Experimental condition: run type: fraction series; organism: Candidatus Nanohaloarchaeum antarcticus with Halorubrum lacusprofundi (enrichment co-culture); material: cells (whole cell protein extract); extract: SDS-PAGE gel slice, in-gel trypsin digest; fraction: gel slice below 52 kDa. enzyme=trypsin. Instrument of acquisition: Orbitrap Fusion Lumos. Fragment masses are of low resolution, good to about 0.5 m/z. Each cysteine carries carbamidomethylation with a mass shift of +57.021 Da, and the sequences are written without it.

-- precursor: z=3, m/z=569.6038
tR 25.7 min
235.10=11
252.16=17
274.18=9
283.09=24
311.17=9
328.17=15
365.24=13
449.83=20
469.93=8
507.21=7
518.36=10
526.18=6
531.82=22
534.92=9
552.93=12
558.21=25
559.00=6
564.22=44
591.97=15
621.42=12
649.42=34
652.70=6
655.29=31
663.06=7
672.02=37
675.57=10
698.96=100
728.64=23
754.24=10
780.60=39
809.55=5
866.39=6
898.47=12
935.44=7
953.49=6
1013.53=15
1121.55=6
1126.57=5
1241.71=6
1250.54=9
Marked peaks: [(235.10, "b(2)-17"), (252.16, "b(2)"), (274.18, "y(2)"), (328.17, "y(5)(2+)"), (365.24, "b(3)"), (449.83, "y(8)(2+)"), (507.21, "y(9)(2+)"), (518.36, "y(4)"), (531.82, "y(14)(3+)"), (621.42, "y(11)(2+)"), (652.70, "b(12)(2+)"), (655.29, "y(5)"), (663.06, "y(12)-18(2+)"), (672.02, "y(12)(2+)"), (728.64, "y(13)(2+)"), (809.55, "b(7)"), (866.39, "b(8)"), (898.47, "y(8)"), (935.44, "b(9)-18"), (953.49, "b(9)"), (1013.53, "y(9)"), (1126.57, "y(10)"), (1241.71, "y(11)")]
Peptide: NHITDLDGSVHDEVR
Probability correct: 90%
Modified residues: none; Formula: C70H111N23O27; Intensity explained: 45%; Bond coverage: 13 of 14; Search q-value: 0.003; Observed mass: 1705.790 Da; Residues whose order the peaks leave open: V14-R15